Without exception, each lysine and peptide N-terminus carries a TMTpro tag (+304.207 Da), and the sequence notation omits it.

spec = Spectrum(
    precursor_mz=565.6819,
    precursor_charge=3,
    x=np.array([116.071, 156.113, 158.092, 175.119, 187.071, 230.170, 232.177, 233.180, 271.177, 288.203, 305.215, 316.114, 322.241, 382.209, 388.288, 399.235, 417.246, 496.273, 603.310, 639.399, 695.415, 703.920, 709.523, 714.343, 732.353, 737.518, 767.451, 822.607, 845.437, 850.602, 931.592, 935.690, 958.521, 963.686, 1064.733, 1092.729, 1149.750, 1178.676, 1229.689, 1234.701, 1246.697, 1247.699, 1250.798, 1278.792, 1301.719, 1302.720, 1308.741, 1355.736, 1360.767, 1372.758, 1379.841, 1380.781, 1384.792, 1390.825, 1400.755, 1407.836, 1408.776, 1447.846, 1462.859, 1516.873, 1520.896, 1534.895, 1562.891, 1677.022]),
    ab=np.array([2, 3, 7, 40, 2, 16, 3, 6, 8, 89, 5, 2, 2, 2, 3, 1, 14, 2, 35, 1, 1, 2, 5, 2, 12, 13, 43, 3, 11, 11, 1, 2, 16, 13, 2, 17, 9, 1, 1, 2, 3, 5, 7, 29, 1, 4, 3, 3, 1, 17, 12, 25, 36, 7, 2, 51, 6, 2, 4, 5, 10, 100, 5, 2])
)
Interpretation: KLLEGEEIR, 0.99
PTMs: only the fixed ones | Formula: C63[13C]14H133N15[15N]4O22 | Calculated mass: 1694.0224 Da | Error: +0.9 ppm | Intensity explained: 56% | From protein: Keratin, type II cytoskeletal 1 (Krt1, P04104) | Position in protein: 492-500 | Organism: Mus musculus | Observed mass: 1694.024 Da | Residues whose order the peaks leave open: none
Peak annotations: 175.119 [y1] | 288.203 [y2] | 417.246 [y3] | 603.310 [y5] | 732.353 [y6] | 845.437 [y7] | 958.521 [y8] | 737.518 [b1] | 850.602 [b2] | 963.686 [b3] | 1092.729 [b4] | 1149.750 [b5] | 1278.792 [b6] | 1407.836 [b7] | 158.092 [y1-NH3] | 271.177 [y2-NH3] | 399.235 [y3-H2O] | 714.343 [y6-H2O] | 695.415 [b7-H2O 2+] | 709.523 [a1] | 822.607 [a2] | 935.690 [a3] | 1064.733 [a4] | 1250.798 [a6] | 1379.841 [a7] | 187.071 [internal EG] | 316.114 [internal EGE] | 305.215 [intact tag]

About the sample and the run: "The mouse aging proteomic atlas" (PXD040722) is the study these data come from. Organism: Mus musculus. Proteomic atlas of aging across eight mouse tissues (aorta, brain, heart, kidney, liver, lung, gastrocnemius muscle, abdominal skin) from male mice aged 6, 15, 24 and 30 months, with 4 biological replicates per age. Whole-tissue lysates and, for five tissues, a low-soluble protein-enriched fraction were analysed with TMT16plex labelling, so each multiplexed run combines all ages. Sample details: strain: C57BL/6J; genotype: wild type; mixed in run: ages 6, 15, 24 and 30 months. For digestion, trypsin was used. Acquired on Orbitrap Fusion Lumos.